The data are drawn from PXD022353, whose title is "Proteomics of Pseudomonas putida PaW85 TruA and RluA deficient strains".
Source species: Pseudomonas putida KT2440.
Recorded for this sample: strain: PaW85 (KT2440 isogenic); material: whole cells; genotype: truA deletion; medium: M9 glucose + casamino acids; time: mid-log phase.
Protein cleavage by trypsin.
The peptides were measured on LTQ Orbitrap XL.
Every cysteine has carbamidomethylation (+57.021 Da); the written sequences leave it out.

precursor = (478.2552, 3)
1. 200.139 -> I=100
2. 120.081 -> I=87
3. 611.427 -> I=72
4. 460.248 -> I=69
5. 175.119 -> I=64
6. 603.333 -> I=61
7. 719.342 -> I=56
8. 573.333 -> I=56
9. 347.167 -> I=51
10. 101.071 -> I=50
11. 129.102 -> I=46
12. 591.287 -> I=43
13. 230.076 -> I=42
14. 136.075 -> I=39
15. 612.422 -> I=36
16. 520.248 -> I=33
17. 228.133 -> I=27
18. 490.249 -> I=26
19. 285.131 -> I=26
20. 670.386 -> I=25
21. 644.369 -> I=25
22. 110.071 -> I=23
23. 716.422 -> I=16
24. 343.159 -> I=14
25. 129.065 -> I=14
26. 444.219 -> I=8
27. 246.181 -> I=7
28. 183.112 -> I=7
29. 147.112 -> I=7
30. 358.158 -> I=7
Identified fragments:
175.12 y1
347.17 y3
460.25 y4
573.33 y5
644.37 y6
228.13 b2
444.22 b4-H2O
200.14 a2
101.07 imm Q
120.08 imm F
Proposed peptide: NLFSAQQALIGDR
P(correct): 99%
PTMs: none
Calculated monoisotopic mass: 1431.7470 Da
Precursor mass error: -2.3 ppm
Share of listed intensity explained: 47%
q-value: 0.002
Protein's organism: Pseudomonas putida